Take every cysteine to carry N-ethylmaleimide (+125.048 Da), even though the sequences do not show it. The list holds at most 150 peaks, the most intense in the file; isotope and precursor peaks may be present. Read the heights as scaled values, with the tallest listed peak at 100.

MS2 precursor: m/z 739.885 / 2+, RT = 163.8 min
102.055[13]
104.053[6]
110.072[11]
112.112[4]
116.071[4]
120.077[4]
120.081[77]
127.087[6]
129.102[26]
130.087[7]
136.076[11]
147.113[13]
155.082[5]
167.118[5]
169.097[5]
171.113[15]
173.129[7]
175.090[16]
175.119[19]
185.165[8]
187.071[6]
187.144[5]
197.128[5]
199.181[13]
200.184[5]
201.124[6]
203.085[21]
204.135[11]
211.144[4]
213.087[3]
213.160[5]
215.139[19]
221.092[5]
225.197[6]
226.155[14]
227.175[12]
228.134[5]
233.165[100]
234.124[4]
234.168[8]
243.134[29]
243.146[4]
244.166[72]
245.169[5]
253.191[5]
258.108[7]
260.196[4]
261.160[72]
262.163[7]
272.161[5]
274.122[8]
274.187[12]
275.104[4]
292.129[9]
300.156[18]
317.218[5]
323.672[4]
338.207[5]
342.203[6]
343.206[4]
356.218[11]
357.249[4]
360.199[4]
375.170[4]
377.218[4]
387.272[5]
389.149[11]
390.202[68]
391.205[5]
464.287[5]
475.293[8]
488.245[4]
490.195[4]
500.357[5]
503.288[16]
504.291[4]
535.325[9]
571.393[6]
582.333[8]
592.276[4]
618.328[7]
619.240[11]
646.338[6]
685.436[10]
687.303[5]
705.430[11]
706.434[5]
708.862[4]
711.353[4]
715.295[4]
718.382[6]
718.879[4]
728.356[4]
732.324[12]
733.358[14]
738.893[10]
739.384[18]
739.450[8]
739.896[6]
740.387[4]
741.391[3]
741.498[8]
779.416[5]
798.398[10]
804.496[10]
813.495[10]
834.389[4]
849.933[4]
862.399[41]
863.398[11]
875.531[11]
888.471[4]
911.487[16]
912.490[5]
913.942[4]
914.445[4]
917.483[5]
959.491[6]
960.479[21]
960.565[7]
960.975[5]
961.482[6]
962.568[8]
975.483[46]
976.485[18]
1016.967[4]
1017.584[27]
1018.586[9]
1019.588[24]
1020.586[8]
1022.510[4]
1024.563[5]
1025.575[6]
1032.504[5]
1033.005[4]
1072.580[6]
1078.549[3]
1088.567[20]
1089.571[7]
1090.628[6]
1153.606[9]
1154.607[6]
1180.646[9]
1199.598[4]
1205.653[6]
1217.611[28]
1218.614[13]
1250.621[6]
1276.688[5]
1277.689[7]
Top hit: MAADAGSAVGIAFLGK
Conf.: 0.99
Chemical formula: C65H107N17O20S
Monoisotopic mass: 1477.7599 Da
Backbone bonds with an ion: 13 of 15
Species: Drosophila melanogaster
Residues whose order the peaks leave open: M1-A2, G10-I11
Peak assignments: imm M (104.053); imm F (120.081); y1-H2O (129.102); y1-NH3 (130.087); y1 (147.113); a2 (175.090); b2 (203.085); y2 (204.135); b3 (274.122); y3 (317.218); b4 (389.149); y4 (464.287); y5 (535.325); y7 (705.430); y7 13C (706.434); y8 (804.496); y9 (875.531); y10 (962.568); y11 (1019.588); y11 13C (1020.586); y12 (1090.628); y13 (1205.653); y14 (1276.688); y14 13C (1277.689)
Likely also present: LGEYGFQNALIVR, 2+, precursor 740.40. Ions: b2 (171.113); y1 (175.119); y2 (274.187); b3 (300.156); y3 (387.272); y4 (500.357); y5 (571.393); y6 (685.436); y7 (813.495); y8 (960.565); y9 (1017.584); y10 (1180.646)

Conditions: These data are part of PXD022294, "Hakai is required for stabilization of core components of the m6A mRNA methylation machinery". Sampled organism(s): Drosophila melanogaster. Recorded for this sample: strain: S2R+; material: cells; genotype: control knockdown (lacZ dsRNA). Protein cleavage by trypsin. Tandem mass spectra were obtained on Q Exactive Plus by means of HCD fragmentation.